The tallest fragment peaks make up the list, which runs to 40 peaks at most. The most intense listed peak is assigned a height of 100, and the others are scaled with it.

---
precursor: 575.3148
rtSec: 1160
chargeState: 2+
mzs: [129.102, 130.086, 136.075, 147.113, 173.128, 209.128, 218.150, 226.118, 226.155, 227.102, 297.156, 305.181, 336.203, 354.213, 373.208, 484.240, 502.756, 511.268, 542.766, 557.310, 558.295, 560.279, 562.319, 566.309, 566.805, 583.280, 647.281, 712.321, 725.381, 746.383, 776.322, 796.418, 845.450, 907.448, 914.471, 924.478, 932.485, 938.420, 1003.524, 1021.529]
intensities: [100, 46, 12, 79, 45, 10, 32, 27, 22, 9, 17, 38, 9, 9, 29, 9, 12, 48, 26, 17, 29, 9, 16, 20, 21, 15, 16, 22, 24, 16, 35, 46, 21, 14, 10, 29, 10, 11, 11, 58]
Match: KPQAYGTVSAK
Assignment confidence: confident
Alternatives: n/a
Mass error: -3.4 ppm; Backbone bonds with an ion: 9 of 10; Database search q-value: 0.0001; Observed mass: 1148.615 Da; Order taken from the database: G6-T7
Fragment ions: 147.113 [y1 +K] | 218.150 [y2 +A] | 305.181 [y3 +S] | 562.319 [y6 +GTV] | 725.381 [y7 +Y] | 796.418 [y8 +A] | 924.478 [y9 +Q] | 1021.529 [y10 +P] | 511.268 [y10 2+] | 226.155 [b2 +KP] | 354.213 [b3 +Q] | 746.383 [b7] | 845.450 [b8 +V] | 932.485 [b9 +S] | 1003.524 [b10 +A] | 129.102 [y1-H2O] | 130.086 [y1-NH3] | 907.448 [y9-NH3] | 502.756 [y10-NH3 2+] | 209.128 [b2-NH3] | 336.203 [b3-H2O] | 914.471 [b9-H2O] | 566.309 [p-H2O 2+] | 566.805 [p-NH3 2+] | 226.118 [internal PQ] | 297.156 [internal PQA] | 136.075 [imm. Y]

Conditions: Source organism: Marchantia polymorpha. Proteins were digested with trypsin. Spectra from Orbitrap Exploris 480, fragmentation method HCD.